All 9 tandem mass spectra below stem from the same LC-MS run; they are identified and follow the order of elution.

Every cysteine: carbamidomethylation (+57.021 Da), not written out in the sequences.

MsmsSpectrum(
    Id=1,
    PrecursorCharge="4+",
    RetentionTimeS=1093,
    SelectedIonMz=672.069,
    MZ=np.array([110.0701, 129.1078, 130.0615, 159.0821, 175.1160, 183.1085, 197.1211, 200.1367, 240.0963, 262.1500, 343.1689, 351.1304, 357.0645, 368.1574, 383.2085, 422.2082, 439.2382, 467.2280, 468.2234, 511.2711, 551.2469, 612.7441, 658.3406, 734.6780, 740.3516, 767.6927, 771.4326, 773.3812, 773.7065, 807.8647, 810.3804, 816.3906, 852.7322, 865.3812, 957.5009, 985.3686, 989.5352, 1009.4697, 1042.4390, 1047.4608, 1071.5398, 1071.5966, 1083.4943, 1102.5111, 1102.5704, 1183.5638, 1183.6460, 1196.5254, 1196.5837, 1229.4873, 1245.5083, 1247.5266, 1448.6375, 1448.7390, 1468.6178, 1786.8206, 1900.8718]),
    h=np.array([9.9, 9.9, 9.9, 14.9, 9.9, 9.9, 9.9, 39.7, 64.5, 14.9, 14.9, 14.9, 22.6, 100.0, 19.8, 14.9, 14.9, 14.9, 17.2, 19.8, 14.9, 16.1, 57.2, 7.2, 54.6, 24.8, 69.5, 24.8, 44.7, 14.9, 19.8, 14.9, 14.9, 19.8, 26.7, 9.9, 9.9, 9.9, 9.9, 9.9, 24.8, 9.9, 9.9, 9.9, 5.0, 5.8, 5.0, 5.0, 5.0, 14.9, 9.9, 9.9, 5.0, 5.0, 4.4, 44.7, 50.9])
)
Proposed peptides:
  [Gln->pyro-Glu]-QQQVTTYSHKDSNNNWIFQHAR, probability 90%
Assignments: 110.07 is H immonium | 175.12 is y1 | 240.10 is b2 | 351.13 is b3-NH3 | 368.16 is b3 | 383.21 is y3 | 467.23 is b4 | 511.27 is y4 | 551.25 is b5-NH3 | 658.34 is y5 | 740.35 is y18+++ | 771.43 is y6 | 773.38 is y19+++ | 807.86 is b14++ | 957.50 is y7 | 1071.54 is y8

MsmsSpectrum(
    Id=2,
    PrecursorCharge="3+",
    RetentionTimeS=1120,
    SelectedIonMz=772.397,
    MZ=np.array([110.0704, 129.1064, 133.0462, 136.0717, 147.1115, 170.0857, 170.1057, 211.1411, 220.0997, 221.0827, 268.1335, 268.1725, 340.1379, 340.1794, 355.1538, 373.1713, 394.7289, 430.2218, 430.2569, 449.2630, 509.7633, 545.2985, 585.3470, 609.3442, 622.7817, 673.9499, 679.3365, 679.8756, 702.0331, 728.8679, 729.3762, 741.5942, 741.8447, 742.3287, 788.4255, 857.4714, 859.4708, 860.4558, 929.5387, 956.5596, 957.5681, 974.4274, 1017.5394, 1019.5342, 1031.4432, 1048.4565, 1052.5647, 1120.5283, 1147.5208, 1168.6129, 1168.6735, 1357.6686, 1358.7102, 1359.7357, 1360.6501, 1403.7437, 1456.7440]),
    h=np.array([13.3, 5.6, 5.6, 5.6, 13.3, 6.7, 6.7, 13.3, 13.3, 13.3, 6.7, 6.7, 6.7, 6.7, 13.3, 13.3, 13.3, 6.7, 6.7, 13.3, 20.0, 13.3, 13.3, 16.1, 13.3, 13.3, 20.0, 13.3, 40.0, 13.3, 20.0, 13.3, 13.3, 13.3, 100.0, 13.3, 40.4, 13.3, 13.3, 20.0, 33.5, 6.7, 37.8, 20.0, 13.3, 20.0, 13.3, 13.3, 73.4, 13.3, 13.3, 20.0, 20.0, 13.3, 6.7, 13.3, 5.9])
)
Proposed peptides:
  ASCATHGLSYVPLVAPATTDKR, probability 90%
Assignments: 110.07 is H immonium | 622.78 is b12++ | 679.34 is b13++ | 728.87 is b14++ | 729.38 is b14++ isotope | 788.43 is y7 | 859.47 is y8 | 1048.46 is b10 | 1147.52 is b11 | 1168.67 is y11 | 1357.67 is b13 | 1456.74 is b14

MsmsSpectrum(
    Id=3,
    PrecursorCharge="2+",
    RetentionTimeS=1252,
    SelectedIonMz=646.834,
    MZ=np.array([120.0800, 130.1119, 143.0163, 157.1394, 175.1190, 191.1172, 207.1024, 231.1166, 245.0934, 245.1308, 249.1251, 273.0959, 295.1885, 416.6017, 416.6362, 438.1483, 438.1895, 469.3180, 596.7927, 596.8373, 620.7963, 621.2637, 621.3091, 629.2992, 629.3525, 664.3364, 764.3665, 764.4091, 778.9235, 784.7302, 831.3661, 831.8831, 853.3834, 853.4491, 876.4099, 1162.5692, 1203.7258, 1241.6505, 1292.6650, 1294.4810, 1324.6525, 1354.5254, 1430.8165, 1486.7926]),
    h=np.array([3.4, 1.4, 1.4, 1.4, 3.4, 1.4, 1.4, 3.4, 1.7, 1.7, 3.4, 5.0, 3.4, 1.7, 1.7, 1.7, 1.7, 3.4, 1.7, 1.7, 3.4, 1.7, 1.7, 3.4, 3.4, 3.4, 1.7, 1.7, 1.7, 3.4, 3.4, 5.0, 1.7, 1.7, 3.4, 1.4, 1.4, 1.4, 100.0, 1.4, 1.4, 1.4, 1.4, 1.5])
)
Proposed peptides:
  LFRPDMNMIR, probability 90%
Assignments: 120.08 is F immonium | 175.12 is y1 | 629.35 is b5 | 664.34 is y5 | 876.41 is y7 | 1162.57 is y9-NH3 | 1292.67 is prec

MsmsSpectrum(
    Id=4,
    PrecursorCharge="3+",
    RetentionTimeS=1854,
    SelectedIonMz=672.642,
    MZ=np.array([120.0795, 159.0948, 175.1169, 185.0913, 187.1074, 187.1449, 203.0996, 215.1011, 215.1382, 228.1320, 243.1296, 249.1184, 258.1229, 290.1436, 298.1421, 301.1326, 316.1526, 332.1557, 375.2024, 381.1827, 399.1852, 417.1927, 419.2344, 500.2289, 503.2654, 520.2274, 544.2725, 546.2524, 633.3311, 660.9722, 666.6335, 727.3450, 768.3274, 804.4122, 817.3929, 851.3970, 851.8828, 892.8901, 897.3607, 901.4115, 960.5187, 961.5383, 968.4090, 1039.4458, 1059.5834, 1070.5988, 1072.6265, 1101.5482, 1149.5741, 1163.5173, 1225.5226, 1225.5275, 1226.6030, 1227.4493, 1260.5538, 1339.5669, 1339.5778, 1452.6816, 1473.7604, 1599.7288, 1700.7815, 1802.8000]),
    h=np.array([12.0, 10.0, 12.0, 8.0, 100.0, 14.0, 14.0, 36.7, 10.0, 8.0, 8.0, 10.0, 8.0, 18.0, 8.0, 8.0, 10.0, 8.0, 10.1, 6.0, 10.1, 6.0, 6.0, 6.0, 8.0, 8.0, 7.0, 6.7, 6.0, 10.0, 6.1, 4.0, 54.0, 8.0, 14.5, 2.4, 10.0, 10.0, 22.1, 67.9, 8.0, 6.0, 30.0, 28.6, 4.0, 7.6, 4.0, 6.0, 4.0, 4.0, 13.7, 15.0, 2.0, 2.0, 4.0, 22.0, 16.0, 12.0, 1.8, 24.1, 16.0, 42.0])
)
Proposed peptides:
  DVTTFLNWAAEPEHDDR, probability 99%
Assignments: 120.08 is F immonium | 175.12 is y1 | 187.11 is a2 | 215.10 is b2 | 258.12 is int WA | 290.14 is y2 | 298.14 is b3-H2O | 316.15 is b3 | 375.20 is int FLN | 399.19 is b4-H2O | 417.19 is b4 | 520.23 is y9++ | 546.25 is b5-H2O | 666.63 is prec-H2O+++ | 768.33 is y6 | 892.89 is y15-NH3++ | 897.36 is y7 | 901.41 is y15++ | 968.41 is y8 | 1039.45 is y9 | 1101.55 is b10-H2O | 1225.52 is y10 | 1339.57 is y11 | 1599.73 is y13 | 1700.78 is y14

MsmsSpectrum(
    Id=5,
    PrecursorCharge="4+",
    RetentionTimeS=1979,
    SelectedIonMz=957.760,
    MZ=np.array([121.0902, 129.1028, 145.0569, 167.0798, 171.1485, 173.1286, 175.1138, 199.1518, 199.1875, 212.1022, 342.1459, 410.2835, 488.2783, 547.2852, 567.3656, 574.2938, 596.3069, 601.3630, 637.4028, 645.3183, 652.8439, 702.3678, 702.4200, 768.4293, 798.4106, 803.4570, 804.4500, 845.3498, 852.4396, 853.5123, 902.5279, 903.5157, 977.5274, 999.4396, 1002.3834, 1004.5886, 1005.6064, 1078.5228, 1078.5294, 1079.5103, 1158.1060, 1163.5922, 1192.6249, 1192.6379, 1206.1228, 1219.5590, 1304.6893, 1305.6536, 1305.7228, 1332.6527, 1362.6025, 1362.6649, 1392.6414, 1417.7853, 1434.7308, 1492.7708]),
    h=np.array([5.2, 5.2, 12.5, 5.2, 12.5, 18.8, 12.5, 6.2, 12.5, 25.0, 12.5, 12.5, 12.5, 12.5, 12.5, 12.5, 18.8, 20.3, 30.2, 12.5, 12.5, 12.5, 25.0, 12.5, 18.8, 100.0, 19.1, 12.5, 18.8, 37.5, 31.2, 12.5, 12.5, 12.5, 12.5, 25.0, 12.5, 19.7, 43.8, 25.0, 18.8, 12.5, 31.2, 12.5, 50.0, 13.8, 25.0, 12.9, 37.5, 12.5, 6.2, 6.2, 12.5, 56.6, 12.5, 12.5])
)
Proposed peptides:
  VVVGAHQDSANLLLPNLLKAPGADDDGSGTVTTLEALR, probability 90%
Assignments: 171.15 is a2 | 488.28 is y4 | 596.31 is b12++ | 601.36 is y5 | 637.40 is int PNLLKA | 652.84 is b13++ | 702.42 is y6 | 803.46 is y7 | 902.53 is y8 | 1078.53 is b11 | 1206.12 is y24++ | 1304.69 is b13 | 1417.79 is b14 | 1434.73 is y14

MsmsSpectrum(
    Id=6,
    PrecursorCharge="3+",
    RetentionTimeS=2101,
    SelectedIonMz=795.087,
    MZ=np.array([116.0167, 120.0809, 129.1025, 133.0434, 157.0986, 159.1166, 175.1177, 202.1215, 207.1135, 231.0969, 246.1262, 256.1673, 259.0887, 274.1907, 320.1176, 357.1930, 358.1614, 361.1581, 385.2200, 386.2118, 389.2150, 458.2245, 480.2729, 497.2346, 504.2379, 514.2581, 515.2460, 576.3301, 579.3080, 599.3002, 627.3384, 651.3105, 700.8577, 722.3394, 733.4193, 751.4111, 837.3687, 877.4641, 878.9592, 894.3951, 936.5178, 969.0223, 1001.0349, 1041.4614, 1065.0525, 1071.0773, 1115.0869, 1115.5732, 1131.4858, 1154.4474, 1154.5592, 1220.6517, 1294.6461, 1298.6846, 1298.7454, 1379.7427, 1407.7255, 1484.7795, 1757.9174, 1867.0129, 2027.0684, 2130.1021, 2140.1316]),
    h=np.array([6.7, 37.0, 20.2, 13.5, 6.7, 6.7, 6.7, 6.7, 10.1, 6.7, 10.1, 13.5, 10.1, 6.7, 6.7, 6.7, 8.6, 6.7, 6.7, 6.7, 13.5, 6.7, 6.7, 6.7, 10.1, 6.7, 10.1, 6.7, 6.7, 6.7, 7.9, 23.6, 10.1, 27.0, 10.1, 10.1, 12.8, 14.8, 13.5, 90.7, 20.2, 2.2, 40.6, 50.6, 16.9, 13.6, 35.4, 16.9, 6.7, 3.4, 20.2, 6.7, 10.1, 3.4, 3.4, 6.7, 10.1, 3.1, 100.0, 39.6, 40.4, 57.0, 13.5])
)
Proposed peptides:
  GVVEELPFLLRDPSEAVEEVR, probability 90%
Assignments: 120.08 is F immonium | 129.10 is a2 | 157.10 is b2 | 175.12 is y1 | 202.12 is y3++ | 256.17 is b3 | 274.19 is y2 | 385.22 is y3-H2O | 386.21 is y3-NH3 | 514.26 is b5 | 515.25 is y4-NH3 | 627.34 is b6 | 733.42 is b13++ | 878.96 is y15++

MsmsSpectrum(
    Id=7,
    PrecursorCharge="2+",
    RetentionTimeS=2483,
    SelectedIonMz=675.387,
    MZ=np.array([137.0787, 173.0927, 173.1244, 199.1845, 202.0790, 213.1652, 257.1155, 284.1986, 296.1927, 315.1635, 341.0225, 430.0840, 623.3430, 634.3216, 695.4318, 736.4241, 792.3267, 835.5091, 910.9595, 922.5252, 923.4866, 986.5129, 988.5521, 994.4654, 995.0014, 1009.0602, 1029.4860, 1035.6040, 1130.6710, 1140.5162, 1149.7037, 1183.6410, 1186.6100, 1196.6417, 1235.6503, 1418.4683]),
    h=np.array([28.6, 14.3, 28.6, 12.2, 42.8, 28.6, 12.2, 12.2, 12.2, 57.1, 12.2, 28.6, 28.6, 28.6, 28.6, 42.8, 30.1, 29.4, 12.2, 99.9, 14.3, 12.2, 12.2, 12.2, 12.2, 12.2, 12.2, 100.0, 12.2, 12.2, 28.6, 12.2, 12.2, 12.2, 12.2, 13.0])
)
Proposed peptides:
  SNLLSVLSIFEK, probability 90%
Assignments: 202.08 is b2 | 315.16 is b3 | 623.34 is y5 | 736.42 is y6 | 922.53 is y8 | 1035.60 is y9 | 1130.67 is y10-H2O

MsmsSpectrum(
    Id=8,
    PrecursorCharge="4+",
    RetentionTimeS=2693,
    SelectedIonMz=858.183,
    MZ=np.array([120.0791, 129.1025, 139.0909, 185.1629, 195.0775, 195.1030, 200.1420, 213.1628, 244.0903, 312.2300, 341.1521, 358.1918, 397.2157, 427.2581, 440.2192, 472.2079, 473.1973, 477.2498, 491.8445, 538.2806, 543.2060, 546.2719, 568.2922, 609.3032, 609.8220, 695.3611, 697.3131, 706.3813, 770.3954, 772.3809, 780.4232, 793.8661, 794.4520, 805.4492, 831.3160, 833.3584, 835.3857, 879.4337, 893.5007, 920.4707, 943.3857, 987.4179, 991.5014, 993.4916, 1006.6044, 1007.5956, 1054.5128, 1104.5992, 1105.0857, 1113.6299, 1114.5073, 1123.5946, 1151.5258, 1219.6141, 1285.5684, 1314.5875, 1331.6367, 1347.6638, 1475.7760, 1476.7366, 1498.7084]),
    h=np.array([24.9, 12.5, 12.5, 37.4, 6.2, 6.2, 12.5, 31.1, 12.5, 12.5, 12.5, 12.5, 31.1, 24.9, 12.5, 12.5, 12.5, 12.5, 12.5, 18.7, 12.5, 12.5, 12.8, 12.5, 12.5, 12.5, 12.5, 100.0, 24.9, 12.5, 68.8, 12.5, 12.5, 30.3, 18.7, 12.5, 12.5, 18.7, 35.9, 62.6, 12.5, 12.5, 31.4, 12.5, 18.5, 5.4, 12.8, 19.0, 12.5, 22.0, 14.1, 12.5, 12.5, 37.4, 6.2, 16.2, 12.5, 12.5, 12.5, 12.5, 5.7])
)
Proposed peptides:
  VIVDPQQIIDNFDNELTQQDLADVPALDYK, probability 90%
Assignments: 120.08 is F immonium | 129.10 is y1-H2O | 185.16 is a2 | 213.16 is b2 | 312.23 is b3 | 427.26 is b4 | 472.21 is int DNEL | 473.20 is int TQQD | 538.28 is y4 | 706.38 is y6 | 780.42 is b7 | 805.45 is y7 | 893.50 is b8 | 920.47 is y8 | 991.50 is y9 | 1006.60 is b9 | 1104.60 is y10 | 1219.61 is y11 | 1347.66 is y12

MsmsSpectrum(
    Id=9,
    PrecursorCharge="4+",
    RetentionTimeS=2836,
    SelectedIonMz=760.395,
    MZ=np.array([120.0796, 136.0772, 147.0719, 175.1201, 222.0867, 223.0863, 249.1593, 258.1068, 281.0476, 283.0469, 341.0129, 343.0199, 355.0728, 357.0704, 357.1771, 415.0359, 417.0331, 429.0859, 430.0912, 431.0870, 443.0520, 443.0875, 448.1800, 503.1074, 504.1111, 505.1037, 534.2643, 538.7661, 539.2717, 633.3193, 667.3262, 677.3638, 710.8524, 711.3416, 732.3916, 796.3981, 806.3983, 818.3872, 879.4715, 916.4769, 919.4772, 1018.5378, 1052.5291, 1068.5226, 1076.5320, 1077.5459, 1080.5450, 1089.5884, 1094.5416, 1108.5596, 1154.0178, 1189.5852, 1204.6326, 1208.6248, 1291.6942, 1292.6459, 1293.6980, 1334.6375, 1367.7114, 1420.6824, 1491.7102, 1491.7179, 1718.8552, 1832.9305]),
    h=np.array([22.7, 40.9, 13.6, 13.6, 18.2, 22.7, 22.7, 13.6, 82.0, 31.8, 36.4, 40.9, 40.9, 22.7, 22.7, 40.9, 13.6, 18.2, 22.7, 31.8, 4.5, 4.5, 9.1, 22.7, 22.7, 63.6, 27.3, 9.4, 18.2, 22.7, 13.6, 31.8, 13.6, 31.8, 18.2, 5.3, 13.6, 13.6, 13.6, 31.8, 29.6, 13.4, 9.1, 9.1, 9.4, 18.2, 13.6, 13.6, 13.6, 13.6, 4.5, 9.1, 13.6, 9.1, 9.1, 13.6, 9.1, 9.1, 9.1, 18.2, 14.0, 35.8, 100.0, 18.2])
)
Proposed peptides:
  YIDAAVVFGSALLGAVASEDAVLEHIHDR, probability 99%
Assignments: 120.08 is F immonium | 136.08 is Y immonium | 175.12 is y1 | 249.16 is a2 | 258.11 is int DAA | 357.18 is int DAAV | 534.26 is b5 | 633.32 is b6 | 667.33 is y11++ | 710.85 is y12++ | 732.39 is b7 | 806.40 is y6 | 879.47 is b8 | 916.48 is y17++ | 919.48 is y7 | 1018.54 is y8 | 1076.53 is b11-H2O | 1080.55 is y21++ | 1089.59 is y9 | 1094.54 is b11 | 1420.68 is y12 | 1491.72 is y13 | 1718.86 is y16

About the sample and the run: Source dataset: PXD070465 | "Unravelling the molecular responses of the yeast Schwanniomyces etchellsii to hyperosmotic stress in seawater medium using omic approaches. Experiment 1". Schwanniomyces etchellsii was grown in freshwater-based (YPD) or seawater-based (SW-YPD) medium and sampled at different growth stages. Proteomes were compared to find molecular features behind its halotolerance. Cells lysed, protein cleaned on 1D SDS-PAGE gel, trypsin digestion; nanoLC C18, 45 min gradient, TripleTOF 6600plus in SWATH mode, spectral library from gel slices. Recorded for this sample: organism: Schwanniomyces etchellsii; strain: CECT 11406; material: yeast cells. Protease for the digest: trypsin. Source instrument: TripleTOF 6600+.